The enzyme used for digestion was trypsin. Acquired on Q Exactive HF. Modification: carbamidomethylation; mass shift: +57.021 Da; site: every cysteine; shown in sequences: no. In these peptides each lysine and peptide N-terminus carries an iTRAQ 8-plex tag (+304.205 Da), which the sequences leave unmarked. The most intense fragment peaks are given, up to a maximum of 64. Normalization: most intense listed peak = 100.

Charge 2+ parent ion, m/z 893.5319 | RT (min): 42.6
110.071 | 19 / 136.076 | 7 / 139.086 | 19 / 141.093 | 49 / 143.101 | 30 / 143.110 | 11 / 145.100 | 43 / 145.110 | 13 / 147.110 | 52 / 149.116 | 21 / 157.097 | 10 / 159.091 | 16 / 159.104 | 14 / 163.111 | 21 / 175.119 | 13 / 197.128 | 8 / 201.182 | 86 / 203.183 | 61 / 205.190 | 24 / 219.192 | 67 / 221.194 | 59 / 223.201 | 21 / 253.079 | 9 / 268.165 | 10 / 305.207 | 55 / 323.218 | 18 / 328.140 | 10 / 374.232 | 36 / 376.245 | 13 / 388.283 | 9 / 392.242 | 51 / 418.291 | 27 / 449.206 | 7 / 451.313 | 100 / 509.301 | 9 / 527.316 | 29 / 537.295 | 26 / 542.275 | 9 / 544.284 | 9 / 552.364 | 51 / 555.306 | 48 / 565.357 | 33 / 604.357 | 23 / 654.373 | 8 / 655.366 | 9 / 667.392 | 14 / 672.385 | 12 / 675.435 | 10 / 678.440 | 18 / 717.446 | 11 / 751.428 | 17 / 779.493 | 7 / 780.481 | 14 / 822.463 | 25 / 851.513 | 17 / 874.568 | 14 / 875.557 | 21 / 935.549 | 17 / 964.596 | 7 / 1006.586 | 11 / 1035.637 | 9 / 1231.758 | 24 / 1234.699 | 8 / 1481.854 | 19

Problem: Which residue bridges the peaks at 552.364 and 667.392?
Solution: Taking the difference yields 115.028, in agreement with aspartate (D), residue mass 115.027.

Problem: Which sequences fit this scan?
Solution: SYPVAIALDTK
ID confidence: 99%
Other candidates: none close

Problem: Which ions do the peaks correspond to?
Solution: 136.076 = immonium Y, 268.165 = int. PVA, 392.242 = b1+, 451.313 = y1+, 527.316 = a2+, 537.295 = b2-H2O+, 552.364 = y2+, 555.306 = b2+, 667.392 = y3+, 751.428 = b4+, 780.481 = y4+, 822.463 = b5+, 851.513 = y5+, 935.549 = b6+, 964.596 = y6+, 1006.586 = b7+, 1035.637 = y7+, 1231.758 = y9+, 1234.699 = b9+